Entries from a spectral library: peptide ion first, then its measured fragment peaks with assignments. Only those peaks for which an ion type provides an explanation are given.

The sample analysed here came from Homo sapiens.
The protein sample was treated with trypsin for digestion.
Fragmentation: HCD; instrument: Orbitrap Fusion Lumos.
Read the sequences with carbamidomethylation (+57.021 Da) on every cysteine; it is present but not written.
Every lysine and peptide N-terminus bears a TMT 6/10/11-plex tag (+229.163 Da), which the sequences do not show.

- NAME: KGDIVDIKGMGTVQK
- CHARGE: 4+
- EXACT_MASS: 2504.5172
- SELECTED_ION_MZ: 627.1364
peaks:
1086.655 = 13 b6
960.055 = 6 y14^2
952.068 = 9 b12^2
949.533 = 22 y7
892.514 = 7 y6
874.032 = 36 y12^2
817.491 = 11 y11^2
768.457 = 14 y10^2 13C
767.956 = 13 y10^2
761.472 = 20 y5
711.089 = 9 b14^3 13C
710.759 = 6 b14^3
710.443 = 41 y9^2
704.449 = 6 y4
701.442 = 6 y9-H2O^2
668.072 = 8 b13^3
653.901 = 7 y8^2
635.384 = 16 b12^3 13C
635.049 = 11 b12^3
623.135 = 20 precursor-NH3^4 13C
622.885 = 30 precursor-NH3^4
622.636 = 16 precursor-H2O^4
603.402 = 11 y3
601.369 = 9 b11^3
600.375 = 7 b7^2
582.360 = 10 b10^3
543.833 = 60 b6^2
538.681 = 7 b9^3
519.672 = 11 b8^3
504.336 = 22 y2
487.310 = 5 y2-NH3
486.320 = 12 b5^2
436.786 = 13 b4^2
380.243 = 100 b3^2
376.277 = 21 y1
294.219 = 5 b1^2
230.171 = 38 intact tag
//
Confidence: near certain, 99%

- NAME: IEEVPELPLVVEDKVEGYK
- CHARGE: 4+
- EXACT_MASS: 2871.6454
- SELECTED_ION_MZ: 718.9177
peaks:
1039.584 = 51 b7
1011.590 = 10 a7
926.502 = 100 b6
917.539 = 96 y12^2
869.013 = 18 y11^2
824.466 = 15 y5
812.471 = 63 y10^2
762.938 = 84 y9^2
725.404 = 18 y4
713.402 = 51 y8^2
700.409 = 92 b4
672.410 = 10 a4
648.881 = 17 y7^2
601.340 = 40 b3
596.359 = 33 y3
591.369 = 31 y6^2
573.345 = 7 a3
539.337 = 10 y2
376.276 = 30 y1
343.256 = 10 b1
310.213 = 18 internal-PLV
230.170 = 28 intact tag
227.102 = 28 internal-PE
211.144 = 26 internal-LP
199.107 = 9 internal-PE-CO
183.149 = 29 internal-LP-CO
136.075 = 11 Y immonium
//
Confidence: near certain, 99%

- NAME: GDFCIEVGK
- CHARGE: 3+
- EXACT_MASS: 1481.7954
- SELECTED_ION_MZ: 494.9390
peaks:
951.444 = 10 b6
822.407 = 9 b5
709.318 = 48 b4
681.326 = 18 a4
661.406 = 20 y4
643.398 = 7 y4-H2O
549.287 = 24 b3
532.365 = 36 y3
433.298 = 97 y2
402.220 = 31 b2
376.276 = 100 y1
230.170 = 69 intact tag
133.043 = 8 C(cam) immonium
120.081 = 50 F immonium
//
Confidence: near certain, 99%

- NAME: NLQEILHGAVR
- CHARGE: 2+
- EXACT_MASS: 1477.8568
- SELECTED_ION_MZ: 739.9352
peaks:
1135.655 = 49 y10
1134.644 = 10 b8
1022.572 = 59 y9
1004.567 = 10 y9-H2O
940.566 = 99 b6
894.514 = 41 y8
827.482 = 78 b5
799.486 = 11 a5
765.471 = 48 y7
731.422 = 100 precursor-NH3^2
730.932 = 24 precursor-H2O^2
714.399 = 100 b4
686.400 = 14 a4
652.877 = 22 b10^2
652.389 = 37 y6
603.346 = 45 b9^2
585.357 = 35 b3
567.828 = 75 b8^2
557.358 = 9 a3
539.310 = 53 y5
522.278 = 19 y5-NH3
457.298 = 45 b2
429.304 = 29 a2
402.245 = 22 y4
385.220 = 9 y4-NH3
365.194 = 13 internal-HGAV
344.213 = 77 b1
316.218 = 20 a1
266.124 = 10 internal-HGA
251.149 = 9 internal-LH
230.170 = 74 intact tag
195.087 = 10 internal-HG
175.118 = 75 y1
110.071 = 40 H immonium
//
Confidence: near certain, 99%

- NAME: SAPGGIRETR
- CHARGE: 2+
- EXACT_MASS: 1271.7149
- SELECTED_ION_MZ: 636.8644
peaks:
997.569 = 11 b8
885.494 = 12 y8
628.350 = 100 precursor-NH3^2
627.857 = 35 precursor-H2O^2
599.333 = 8 b5
549.804 = 7 b9^2
443.243 = 6 y8^2
388.239 = 17 b2
317.202 = 15 b1
276.165 = 23 y2
230.169 = 49 intact tag
212.103 = 7 internal-PGG
175.118 = 26 y1
112.087 = 5 R-NH3 immonium
//
Confidence: very likely, 95%

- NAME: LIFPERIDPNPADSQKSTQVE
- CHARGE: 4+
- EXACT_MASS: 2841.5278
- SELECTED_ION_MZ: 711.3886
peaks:
866.142 = 19 b19^3
854.465 = 23 b13^2
823.448 = 8 b18^3
796.944 = 7 b12^2
789.763 = 6 b17^3
760.762 = 19 b16^3
655.888 = 11 b9^2
607.361 = 100 b8^2
603.404 = 5 b3
456.338 = 10 b2
343.254 = 11 b1
284.124 = 8 internal-PAD
247.129 = 9 y2
230.170 = 37 intact tag
148.060 = 9 y1
120.080 = 28 F immonium
//
Confidence: near certain, 99%